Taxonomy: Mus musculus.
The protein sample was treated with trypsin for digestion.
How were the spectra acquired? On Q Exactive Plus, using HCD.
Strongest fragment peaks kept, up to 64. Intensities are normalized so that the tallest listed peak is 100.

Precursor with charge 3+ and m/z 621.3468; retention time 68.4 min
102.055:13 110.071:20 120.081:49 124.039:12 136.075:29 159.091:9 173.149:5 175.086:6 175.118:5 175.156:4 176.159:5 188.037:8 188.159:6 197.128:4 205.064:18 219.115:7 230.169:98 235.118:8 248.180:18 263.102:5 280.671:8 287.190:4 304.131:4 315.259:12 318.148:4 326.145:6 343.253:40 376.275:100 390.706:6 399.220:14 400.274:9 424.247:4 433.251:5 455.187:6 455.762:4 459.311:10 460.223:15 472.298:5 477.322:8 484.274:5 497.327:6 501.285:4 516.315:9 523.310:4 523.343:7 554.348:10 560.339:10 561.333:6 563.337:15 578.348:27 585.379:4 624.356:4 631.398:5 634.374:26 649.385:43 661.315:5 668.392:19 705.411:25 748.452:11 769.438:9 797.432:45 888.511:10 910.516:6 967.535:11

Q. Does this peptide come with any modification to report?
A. Reportable modification: yes; a TMT 6/10/11-plex tag on the N-terminus, oxidation on M9, oxidation on W12 and a TMT 6/10/11-plex tag on K13.

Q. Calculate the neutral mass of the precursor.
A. Using (m/z − 1.00728) × 3, the mass is 1861.019 Da.

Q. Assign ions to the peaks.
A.
y1	376.28
y2	578.35
y3	649.39
y4	748.45
b1	343.25
b3	497.33
b4	554.35
b5	668.39
b6	797.43
b7	910.52
b8	967.54
y2-H2O	560.34
y6-CH4SO	888.51
a1	315.26
a6	769.44
internal-GM(+15.99)V	304.13
internal-IGM(+15.99)	318.15
internal-PGGN	326.15
internal-PGGNE	455.19
immonium E	102.06
immonium W	159.09
cleaved tag	230.17

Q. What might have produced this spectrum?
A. (+229.16)-LPGGNEIGM(+15.99)VAW(+15.99)K(+229.16)
Confidence: probable, 90%

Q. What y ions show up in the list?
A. y1, y2, y3 and y4.

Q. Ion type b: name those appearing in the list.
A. b1, b3, b4, b5, b6, b7 and b8.

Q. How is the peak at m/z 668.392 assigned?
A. It is b5 at m/z 668.392: the first 5 residues (LPGGN), charge 1+.